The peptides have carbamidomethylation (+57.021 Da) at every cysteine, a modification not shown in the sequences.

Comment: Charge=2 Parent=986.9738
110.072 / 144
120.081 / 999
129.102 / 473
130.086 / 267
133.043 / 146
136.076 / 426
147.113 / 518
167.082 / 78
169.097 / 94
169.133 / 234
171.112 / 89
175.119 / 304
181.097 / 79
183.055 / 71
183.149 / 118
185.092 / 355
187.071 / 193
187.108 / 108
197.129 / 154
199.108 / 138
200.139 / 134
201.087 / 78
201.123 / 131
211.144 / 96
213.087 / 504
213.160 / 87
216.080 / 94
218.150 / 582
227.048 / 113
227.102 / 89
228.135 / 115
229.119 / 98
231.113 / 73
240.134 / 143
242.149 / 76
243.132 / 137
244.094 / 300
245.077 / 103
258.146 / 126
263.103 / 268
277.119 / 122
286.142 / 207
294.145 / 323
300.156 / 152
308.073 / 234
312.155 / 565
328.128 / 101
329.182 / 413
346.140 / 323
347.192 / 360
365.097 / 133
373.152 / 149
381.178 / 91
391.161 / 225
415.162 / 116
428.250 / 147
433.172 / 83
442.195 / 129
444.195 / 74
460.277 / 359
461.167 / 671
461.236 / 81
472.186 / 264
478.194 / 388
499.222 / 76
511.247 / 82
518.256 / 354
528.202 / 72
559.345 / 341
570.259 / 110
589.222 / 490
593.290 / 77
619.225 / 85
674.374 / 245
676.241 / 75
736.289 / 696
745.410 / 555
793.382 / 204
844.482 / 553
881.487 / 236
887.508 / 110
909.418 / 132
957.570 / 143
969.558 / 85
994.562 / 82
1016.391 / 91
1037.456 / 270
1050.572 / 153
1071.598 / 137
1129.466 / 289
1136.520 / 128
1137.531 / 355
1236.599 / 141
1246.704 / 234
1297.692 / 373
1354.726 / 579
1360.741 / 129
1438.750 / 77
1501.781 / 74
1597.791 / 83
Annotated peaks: 147.113 y1 +K | 218.150 y2 +A | 347.192 y3 +E | 460.277 y4 +L | 559.345 y5 +V | 674.374 y6 +D | 745.410 y7 +A | 844.482 y8 +V | 957.570 y9 +I | 1071.598 y10 +N | 1297.692 y12 +PE | 1354.726 y13 +G | 213.087 b2 +DP | 312.155 b3 +V | 472.186 b4 +C | 619.225 b5 +M(ox) | 676.241 b6 +G | 1016.391 b9 +PEN | 1129.466 b10 +I | 129.102 y1-H2O | 130.086 y1-NH3 | 200.139 y2-H2O | 201.123 y2-NH3 | 329.182 y3-H2O | 1597.791 y15-CH4SO | 294.145 b3-H2O | 185.092 a2 | 444.195 a4 | 286.142 int VAD | 365.097 int CM(ox)G | 133.043 imm(C(cam))
Match: DPVCM(ox)GPENIVADVLEAK (confidence 99%)
Elemental formula: C83H137N21O30S2
From protein: Inosine-5'-monophosphate dehydrogenase (LOC118263464, A0A2H1UZU7)
Measured neutral mass: 1971.933 Da
Order not fixed by the main ion series: D1-P2, P7-E8

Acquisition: Species in the dataset: Spodoptera frugiperda and Trichoplusia ni. Protein digestion was performed with trypsin. Note that fragments of known charge are reported as if singly charged.